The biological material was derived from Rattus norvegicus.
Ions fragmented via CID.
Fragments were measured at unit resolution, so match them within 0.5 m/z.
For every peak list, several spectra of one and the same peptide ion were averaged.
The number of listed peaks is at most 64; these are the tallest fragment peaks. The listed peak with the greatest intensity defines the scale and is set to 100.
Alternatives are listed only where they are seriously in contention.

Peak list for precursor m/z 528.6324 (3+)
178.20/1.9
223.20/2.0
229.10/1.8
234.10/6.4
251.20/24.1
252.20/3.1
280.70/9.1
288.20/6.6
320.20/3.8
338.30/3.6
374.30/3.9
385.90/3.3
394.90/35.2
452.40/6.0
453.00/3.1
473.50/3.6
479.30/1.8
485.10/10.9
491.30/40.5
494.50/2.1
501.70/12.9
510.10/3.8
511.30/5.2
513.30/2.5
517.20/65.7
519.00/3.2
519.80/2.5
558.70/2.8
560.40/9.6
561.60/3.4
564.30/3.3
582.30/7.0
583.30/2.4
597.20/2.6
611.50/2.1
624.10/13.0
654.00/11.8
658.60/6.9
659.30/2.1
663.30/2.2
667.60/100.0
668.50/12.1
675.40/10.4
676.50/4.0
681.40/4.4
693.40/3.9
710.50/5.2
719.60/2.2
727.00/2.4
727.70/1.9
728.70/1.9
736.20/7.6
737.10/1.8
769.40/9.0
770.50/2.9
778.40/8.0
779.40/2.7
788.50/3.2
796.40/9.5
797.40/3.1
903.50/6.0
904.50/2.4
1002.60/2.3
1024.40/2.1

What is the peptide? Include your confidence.
* LHSMIVDLDSVVKK | confident, 99%

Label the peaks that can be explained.
y12++	667.60
y13+++	491.30
y7++	394.90
b2+	251.20
y11++	624.10
y9++	501.70
y13-H2O+++	485.10
y6+	675.40
y5+	560.40
b7+	796.40
y5++	280.70
b7-H2O+	778.40
b5+	582.30
y8++	452.40
y8+	903.50
b6+	681.40
y6+ isotope	676.50
y3+	374.30
b3-H2O+	320.20
y5+ isotope	561.60
b5-H2O+	564.30
y7+	788.50
b7+ isotope	797.40
b7-H2O+ isotope	779.40
y8+ isotope	904.50
b5+ isotope	583.30
y9+	1002.60
a2+	223.20

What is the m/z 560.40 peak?
m/z 560.40 represents y5+, namely the last 5 residues (SVVKK), charge 1+.